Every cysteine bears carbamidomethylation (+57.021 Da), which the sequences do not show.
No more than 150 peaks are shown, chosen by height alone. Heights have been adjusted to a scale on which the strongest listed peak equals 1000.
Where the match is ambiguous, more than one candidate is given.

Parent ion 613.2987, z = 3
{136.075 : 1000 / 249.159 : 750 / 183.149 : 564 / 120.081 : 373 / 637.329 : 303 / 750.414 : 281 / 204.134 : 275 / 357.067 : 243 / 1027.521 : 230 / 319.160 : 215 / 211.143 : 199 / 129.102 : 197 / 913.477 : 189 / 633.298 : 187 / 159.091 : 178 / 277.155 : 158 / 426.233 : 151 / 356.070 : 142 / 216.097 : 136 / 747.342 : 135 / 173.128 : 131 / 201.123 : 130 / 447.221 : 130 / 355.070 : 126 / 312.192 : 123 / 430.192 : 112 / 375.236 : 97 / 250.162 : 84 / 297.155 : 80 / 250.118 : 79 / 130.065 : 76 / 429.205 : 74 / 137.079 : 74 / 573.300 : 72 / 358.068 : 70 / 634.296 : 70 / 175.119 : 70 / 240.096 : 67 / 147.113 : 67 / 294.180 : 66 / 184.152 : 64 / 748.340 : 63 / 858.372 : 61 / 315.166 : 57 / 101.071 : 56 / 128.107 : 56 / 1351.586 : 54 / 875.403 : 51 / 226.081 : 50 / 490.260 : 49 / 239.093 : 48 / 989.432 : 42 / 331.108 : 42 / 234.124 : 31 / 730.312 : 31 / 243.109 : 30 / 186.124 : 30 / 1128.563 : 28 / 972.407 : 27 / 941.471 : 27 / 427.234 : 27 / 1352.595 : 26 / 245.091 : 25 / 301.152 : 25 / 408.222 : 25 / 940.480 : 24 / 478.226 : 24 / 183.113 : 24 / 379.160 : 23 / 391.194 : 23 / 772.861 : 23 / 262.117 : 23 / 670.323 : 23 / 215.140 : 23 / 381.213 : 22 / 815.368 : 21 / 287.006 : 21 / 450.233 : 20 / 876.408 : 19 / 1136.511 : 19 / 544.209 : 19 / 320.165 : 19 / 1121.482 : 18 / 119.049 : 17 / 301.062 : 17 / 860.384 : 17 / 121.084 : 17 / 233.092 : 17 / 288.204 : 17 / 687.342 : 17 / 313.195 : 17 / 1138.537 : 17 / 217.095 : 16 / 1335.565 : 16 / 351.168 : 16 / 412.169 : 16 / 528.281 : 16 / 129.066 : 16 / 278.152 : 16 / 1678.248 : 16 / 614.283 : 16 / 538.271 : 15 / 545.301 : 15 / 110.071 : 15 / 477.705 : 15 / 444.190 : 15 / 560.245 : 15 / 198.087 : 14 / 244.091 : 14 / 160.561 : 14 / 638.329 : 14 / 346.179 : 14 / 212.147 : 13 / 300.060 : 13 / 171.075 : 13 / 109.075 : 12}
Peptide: YLPITNFNQNWQDGK
Posterior probability: 99%
PTMs: none; Calculated mass: 1836.8795 Da; Precursor error: -2.8 ppm; Explained intensity: 64%; Bond coverage: 9 of 14; Source protein: Filamin-B (FLNB, O75369); Residues: 155-169
Interpreted peaks:
* 101.071 = imm(Q)
* 120.081 = imm(F)
* 121.084 = imm(F) isotope
* 129.102 = y1-H2O
* 136.075 = imm(Y)
* 137.079 = imm(Y) isotope
* 147.113 = y1
* 159.091 = imm(W)
* 183.149 = int(LP-CO)
* 184.152 = int(LP-CO) isotope
* 186.124 = y2-H2O
* 198.087 = int(TN-H2O)
* 204.134 = y2
* 211.143 = int(LP)
* 212.147 = int(LP) isotope
* 215.140 = int(IT)
* 216.097 = int(TN)
* 234.124 = int(NF-CO)
* 243.109 = int(NQ)
* 244.091 = int(QD)
* 249.159 = a2
* 250.162 = a2 isotope
* 262.117 = int(NF)
* 277.155 = b2
* 294.180 = int(PIT-H2O)
* 301.152 = y3-H2O
* 312.192 = int(PIT)
* 313.195 = int(PIT) isotope
* 319.160 = y3
* 320.165 = y3 isotope
* 426.233 = int(PITN)
* 427.234 = int(PITN) isotope
* 429.205 = y4-H2O
* 430.192 = y4-NH3
* 447.221 = y4
* 560.245 = y9-NH3^2+
* 573.300 = int(PITNF)
* 633.298 = y5
* 634.296 = y5 isotope
* 687.342 = int(PITNFN)
* 730.312 = y6-NH3
* 747.342 = y6
* 748.340 = y6 isotope
* 772.861 = y13-NH3^2+
* 858.372 = y7-NH3
* 875.403 = y7
* 876.408 = y7 isotope
* 972.407 = y8-NH3
* 1136.511 = y9

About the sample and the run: Species of origin: Homo sapiens. Recorded for this sample: run type: fraction series; strain: HCCLM3; material: cells; health: hepatocellular carcinoma; method: Q Exactive, data-dependent LC-MS/MS. MS2 fragmentation method: HCD.